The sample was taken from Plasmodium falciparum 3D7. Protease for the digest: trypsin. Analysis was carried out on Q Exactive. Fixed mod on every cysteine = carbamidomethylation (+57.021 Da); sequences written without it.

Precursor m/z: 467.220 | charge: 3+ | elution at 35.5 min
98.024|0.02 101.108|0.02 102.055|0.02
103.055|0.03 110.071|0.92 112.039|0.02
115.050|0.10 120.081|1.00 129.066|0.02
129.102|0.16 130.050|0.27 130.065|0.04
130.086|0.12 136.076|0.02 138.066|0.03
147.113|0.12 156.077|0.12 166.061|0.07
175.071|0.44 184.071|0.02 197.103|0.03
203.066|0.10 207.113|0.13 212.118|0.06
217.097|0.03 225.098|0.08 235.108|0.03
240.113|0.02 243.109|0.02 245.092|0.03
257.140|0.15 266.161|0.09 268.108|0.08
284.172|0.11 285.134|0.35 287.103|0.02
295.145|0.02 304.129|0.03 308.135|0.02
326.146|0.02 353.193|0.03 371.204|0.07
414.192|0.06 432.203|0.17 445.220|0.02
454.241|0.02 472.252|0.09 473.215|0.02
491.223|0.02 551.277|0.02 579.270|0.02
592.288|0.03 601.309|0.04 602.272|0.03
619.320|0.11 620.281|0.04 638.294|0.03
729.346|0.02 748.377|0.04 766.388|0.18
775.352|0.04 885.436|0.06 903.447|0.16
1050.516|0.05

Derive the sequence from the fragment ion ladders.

The precursor ion (m/z 467.220, charge 3+) has a neutral mass of 1398.638 Da.

y-ion series, C-terminus onward, starting at 19.018 (water plus a proton):
y1 147.113: +128.095 = K
y2 284.172: +137.059 = H
y3 371.204: +87.032 = S
y4 472.252: +101.048 = T
y5 619.320: +147.068 = F
y6 766.388: +147.068 = F
y7 903.447: +137.059 = H
y8 1050.516: +147.069 = F
From the final y ion to the full peptide (MH+): 349.13 = possibly W + Y (order not shown)

Together the steps give {349.13}FHFFTSHK, with each open stretch written as its mass.

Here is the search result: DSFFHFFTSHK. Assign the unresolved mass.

The gap of 349.13 is DSF, calculated 349.127.
Peptide mass: 1398.636 Da (calculated).

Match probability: 99%
Matched peaks: 147.11 -> y1+, 284.17 -> y2+, 371.20 -> y3+, 472.25 -> y4+, 619.32 -> y5+, 766.39 -> y6+, 903.45 -> y7+, 1050.52 -> y8+, 203.07 -> b2+, 129.10 -> y1-H2O+, 130.09 -> y1-NH3+, 266.16 -> y2-H2O+, 353.19 -> y3-H2O+, 454.24 -> y4-H2O+, 601.31 -> y5-H2O+, 748.38 -> y6-H2O+, 885.44 -> y7-H2O+, 175.07 -> a2+, 197.10 -> internal-SH-CO, 207.11 -> internal-SF-CO, 217.10 -> internal-SF-H2O, 225.10 -> internal-SH, 235.11 -> internal-SF, 257.14 -> internal-FH-CO, 285.13 -> internal-FH, 295.15 -> internal-FF, 308.14 -> internal-TSH-H2O, 326.15 -> internal-TSH, 432.20 -> internal-FFH, 473.22 -> internal-FTSH, 579.27 -> internal-FFHF, 101.11 -> immonium K, 110.07 -> immonium H, 120.08 -> immonium F